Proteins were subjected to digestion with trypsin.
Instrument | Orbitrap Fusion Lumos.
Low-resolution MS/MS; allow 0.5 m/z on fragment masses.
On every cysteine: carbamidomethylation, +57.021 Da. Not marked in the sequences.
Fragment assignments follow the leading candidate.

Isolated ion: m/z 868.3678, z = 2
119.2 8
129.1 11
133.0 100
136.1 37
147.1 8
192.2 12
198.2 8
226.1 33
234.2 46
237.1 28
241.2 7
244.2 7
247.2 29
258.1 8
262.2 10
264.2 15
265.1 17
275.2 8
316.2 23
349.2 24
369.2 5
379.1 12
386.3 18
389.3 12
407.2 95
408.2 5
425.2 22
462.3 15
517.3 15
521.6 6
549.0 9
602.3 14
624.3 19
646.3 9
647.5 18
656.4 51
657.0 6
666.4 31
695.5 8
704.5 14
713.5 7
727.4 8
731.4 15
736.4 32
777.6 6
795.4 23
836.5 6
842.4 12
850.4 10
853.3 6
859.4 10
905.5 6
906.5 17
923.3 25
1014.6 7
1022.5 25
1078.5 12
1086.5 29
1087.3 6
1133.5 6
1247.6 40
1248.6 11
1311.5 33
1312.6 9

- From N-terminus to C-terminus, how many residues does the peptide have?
  14 residues.

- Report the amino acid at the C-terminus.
  It is lysine (K).

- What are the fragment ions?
  147.1 (y1 +K), 234.2 (y2 +S), 349.2 (y3 +D), 462.3 (y4 +L), 666.4 (y6 +GM[Oxidation]), 1086.5 (y9 +YQE), 1311.5 (y11 +PQ), 656.4 (y11 2+), 736.4 (y12 2+ +C), 265.1 (b2 +YT), 425.2 (b3 +C), 129.1 (y1-H2O), 389.3 (y7-H2O 2+), 905.5 (y8-H2O), 906.5 (y8-NH3), 727.4 (y12-H2O 2+), 247.2 (b2-H2O), 407.2 (b3-H2O), 237.1 (a2), 795.4 (y7 or b6-H2O), 923.3 (y8 or b7-H2O), 859.4 (p-H2O 2+), 1087.3 (y9 13C), 1312.6 (y11 13C)

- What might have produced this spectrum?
  YTCPQYQEGM[Oxidation]LDSK - firm

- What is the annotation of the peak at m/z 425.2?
  Assignment for m/z 425.2: b3, i.e. the first 3 residues (YTC), charge 1+.

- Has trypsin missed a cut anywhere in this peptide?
  No.

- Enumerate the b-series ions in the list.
  b2 and b3.

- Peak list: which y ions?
  y1, y2, y3, y4, y6, y9, y11 and y12.